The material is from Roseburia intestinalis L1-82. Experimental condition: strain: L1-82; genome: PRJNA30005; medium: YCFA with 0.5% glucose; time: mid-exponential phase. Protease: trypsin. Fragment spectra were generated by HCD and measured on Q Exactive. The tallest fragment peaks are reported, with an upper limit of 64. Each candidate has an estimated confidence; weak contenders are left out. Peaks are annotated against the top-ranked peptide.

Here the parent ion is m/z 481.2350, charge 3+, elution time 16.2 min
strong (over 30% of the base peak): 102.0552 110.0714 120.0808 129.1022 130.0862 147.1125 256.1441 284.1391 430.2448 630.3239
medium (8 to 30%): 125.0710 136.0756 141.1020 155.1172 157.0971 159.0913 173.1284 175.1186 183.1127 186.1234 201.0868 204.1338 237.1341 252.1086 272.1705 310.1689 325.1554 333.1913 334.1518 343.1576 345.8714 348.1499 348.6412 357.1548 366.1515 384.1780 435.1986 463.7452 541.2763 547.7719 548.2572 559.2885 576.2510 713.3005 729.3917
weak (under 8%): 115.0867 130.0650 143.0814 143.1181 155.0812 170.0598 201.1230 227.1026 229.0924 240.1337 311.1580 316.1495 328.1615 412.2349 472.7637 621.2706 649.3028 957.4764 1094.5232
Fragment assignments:
y3	430.2448
y1-H2O	129.1022
imm. H	110.0714
y5	630.3239
y1	147.1125
internal PW	284.1391
internal PW-CO	256.1441
imm. E	102.0552
y1-NH3	130.0862
y2	333.1913
internal TV-CO	173.1284
imm. W	159.0913
y4-H2O	541.2763
y4	559.2885
internal AE	201.0868
b6	713.3005
b6-H2O(2+)	348.1499
b6(2+)	357.1548
internal HN	252.1086
internal TV-H2O	183.1127
y9(2+)	547.7719
internal HNN	366.1515
internal VH	237.1341
y6	729.3917
b6-NH3(2+)	348.6412
y8	957.4764
internal TV	201.1230
internal NN	229.0924
y3-H2O	412.2349
internal NNV	328.1615
internal EP	227.1026
b6-CH4SO	649.3028
Proposed peptide: M(+15.99)TVHNNVAEPWK
Confidence in the match: 99%
Runners-up: -
Mods: oxidation on M1
Elemental formula: C63H96N18O19S
Calculated mass: 1440.6820 Da
Mass error: +0.8 ppm
Share of listed intensity explained: 71%
Bond coverage: 8 of 11
From protein: Glucose-1-phosphate cytidylyltransferase (rfbF, C7G9D9)
Organism: Roseburia intestinalis
Observed mass: 1440.683 Da
Order not shown by the fragments: M1-V3